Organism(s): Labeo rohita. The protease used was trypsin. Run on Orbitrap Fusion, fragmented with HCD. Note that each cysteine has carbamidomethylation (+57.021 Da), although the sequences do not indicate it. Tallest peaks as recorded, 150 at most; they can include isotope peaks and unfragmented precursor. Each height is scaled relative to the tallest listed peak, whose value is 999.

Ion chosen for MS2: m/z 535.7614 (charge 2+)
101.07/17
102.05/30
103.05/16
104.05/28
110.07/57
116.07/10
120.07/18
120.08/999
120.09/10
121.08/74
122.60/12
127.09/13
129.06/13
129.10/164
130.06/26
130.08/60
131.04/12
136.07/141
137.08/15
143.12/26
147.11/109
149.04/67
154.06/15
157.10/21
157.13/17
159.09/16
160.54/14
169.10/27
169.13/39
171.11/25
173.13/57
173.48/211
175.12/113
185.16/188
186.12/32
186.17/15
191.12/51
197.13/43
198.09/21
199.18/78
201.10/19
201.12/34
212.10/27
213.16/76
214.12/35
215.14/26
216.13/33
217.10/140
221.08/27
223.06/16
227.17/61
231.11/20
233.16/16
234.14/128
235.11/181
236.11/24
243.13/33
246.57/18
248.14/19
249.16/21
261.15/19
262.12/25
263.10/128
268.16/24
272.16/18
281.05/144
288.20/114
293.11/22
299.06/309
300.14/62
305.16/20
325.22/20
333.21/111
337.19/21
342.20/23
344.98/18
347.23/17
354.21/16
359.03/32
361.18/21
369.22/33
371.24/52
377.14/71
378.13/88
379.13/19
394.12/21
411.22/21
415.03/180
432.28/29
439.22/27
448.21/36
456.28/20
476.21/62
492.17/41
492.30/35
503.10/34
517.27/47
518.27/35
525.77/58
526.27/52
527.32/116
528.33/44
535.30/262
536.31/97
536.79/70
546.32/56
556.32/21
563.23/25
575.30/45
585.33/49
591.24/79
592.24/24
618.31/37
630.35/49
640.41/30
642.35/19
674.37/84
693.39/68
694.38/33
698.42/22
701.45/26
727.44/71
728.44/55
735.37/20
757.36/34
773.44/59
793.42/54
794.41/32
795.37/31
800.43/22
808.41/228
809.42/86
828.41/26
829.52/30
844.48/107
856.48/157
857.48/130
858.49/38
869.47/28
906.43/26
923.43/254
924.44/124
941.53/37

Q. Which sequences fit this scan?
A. FDDFNVVSK
Confidence: 0.99

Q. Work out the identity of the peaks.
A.
mz,ion
120.08,immonium F
121.08,immonium F 13C
129.10,y1-H2O
130.08,y1-NH3
147.11,y1
216.13,y2-H2O
234.14,y2
235.11,a2
236.11,a2 13C
263.10,b2
333.21,y3
361.18,internal FNV
377.14,internal DFN
378.13,b3
379.13,b3 13C
432.28,y4
476.21,internal DFNV
492.17,internal DDFN
546.32,y5
693.39,y6
808.41,y7
809.42,y7 13C
923.43,y8
924.44,y8 13C

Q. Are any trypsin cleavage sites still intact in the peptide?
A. Zero missed sites.

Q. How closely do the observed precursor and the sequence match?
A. The m/z should be 535.7613 in theory, so the error is +0.2 ppm.

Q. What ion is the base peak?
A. Identity of m/z 120.08: immonium F - the immonium ion of phenylalanine.